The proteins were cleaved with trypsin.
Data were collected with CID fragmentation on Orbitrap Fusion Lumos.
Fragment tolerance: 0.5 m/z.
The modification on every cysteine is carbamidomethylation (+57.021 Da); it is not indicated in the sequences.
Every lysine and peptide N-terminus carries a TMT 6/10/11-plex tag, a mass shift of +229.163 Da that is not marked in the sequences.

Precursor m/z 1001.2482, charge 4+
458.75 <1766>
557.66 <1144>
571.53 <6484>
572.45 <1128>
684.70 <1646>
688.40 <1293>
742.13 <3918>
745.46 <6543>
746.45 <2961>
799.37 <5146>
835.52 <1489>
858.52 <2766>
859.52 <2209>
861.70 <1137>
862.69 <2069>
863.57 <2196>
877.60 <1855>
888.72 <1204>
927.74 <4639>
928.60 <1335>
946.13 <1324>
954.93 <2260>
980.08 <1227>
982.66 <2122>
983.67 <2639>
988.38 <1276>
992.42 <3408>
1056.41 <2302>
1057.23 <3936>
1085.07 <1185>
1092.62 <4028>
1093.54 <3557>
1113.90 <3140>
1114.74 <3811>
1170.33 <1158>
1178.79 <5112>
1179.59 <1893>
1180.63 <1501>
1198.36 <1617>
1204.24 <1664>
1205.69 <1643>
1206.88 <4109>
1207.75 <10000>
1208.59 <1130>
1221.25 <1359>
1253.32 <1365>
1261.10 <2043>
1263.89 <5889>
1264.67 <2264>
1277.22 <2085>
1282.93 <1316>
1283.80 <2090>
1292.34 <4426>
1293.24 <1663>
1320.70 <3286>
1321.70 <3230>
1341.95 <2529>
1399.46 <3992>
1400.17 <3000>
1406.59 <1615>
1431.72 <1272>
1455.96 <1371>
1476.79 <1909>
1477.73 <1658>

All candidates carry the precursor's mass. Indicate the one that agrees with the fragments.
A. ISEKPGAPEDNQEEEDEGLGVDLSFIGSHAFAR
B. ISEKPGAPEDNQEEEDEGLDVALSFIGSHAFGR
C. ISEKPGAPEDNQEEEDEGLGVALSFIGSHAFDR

Which one? A, ISEKPGAPEDNQEEEDEGLGVDLSFIGSHAFAR. Matched b and y ions stand at 30 for A, 20 for B and 20 for C.

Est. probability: 0.99
Ion assignments:
571.53	b7^2+
684.70	b9^2+
688.40	y6
742.13	b10^2+
745.46	y7
746.45	y7 13C
799.37	b11^2+
858.52	y8
888.72	y17^2+
927.74	b13^2+
946.13	y18^2+
992.42	b14^2+
1092.62	y10
1113.90	b16^2+
1178.79	b17^2+
1205.69	y11
1206.88	b18^2+
1253.32	b31^3+
1263.89	b19^2+
1292.34	b20^2+
1320.70	y12
1321.70	y12 13C
1341.95	b21^2+
1399.46	b22^2+
1455.96	b23^2+
1476.79	y14
1477.73	y14 13C